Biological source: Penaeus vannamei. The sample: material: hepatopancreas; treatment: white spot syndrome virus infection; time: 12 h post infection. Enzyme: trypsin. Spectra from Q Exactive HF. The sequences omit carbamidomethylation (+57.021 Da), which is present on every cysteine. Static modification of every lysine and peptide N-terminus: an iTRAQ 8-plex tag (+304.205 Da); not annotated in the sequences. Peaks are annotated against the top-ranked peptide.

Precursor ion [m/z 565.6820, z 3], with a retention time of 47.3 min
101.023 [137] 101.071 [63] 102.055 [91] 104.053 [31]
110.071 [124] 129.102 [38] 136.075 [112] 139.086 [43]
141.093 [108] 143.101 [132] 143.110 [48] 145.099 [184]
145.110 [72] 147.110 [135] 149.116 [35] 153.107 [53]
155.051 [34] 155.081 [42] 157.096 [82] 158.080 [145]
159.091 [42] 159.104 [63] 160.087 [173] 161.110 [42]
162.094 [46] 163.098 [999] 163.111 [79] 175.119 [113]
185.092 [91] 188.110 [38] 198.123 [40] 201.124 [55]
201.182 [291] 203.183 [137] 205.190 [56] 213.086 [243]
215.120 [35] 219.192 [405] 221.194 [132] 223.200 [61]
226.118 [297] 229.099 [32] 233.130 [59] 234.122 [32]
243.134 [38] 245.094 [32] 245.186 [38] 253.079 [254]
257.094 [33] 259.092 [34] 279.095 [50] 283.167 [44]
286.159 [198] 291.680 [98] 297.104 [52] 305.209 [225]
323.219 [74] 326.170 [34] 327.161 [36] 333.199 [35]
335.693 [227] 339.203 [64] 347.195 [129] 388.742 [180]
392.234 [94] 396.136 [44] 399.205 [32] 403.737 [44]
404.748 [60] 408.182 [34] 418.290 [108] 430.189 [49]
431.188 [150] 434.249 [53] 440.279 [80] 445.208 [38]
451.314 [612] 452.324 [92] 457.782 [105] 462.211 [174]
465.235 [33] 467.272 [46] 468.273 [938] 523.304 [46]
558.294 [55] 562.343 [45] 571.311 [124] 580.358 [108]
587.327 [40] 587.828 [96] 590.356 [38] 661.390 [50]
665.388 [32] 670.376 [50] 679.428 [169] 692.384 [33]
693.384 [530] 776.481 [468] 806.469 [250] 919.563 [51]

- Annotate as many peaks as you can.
  101.071,imm(Q)
136.075,imm(Y)
305.209,whole tag
326.170,internal LPD
339.203,internal PQL
388.742,y4 2+
440.279,a1
451.314,y1
468.273,b1
665.388,a3
679.428,y3
693.384,b3
776.481,y4
806.469,b4
919.563,b5

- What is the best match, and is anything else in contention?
  YPQLLPDIK
Posterior probability: 99%

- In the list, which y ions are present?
  y1, y3 and y4.

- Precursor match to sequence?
  Taking 565.6815 as the calculated m/z, the error equals +0.8 ppm.